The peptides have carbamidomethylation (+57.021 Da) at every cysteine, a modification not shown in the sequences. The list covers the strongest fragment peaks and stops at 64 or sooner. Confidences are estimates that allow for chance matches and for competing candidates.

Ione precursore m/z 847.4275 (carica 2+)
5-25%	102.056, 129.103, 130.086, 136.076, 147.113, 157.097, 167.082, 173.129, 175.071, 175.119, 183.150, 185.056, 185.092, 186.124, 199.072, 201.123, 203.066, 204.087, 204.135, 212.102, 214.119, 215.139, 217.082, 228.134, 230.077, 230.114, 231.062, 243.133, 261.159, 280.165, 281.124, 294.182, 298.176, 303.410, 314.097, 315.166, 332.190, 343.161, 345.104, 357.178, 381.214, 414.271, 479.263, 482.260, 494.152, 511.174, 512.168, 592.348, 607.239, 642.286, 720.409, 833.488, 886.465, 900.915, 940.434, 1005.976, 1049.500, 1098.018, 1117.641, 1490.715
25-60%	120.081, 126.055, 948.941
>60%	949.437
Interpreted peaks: 147.113 y1, 204.135 y2, 332.190 y3, 479.263 y4, 592.348 y5, 720.409 y6, 833.488 y7, 1117.641 y10, 203.066 b2, 1490.715 b14, 129.103 y1-H2O, 130.086 y1-NH3, 186.124 y2-H2O, 315.166 y3-NH3, 185.056 b2-H2O, 314.097 b3-H2O, 175.071 a2, 102.056 E immonium, 120.081 F immonium
Interpretation: DSESSAGNILQLFQGK
Confidence: secure
Elemental formula: C72H116N20O27; Calculated mass: 1692.8319 Da; Precursor mass error: +5.1 ppm; Precursor neutral mass: 1692.840 Da; Cleavage: one end was not made by the enzyme; Stretches of unproven order: D1-S2, E3-A6, G7-I9

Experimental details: Species listed for the study: Homo sapiens and Mus musculus. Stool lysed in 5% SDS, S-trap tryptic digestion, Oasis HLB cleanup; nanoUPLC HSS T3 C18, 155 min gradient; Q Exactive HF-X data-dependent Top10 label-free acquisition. Digestion protease: trypsin. Fragmentation type: HCD.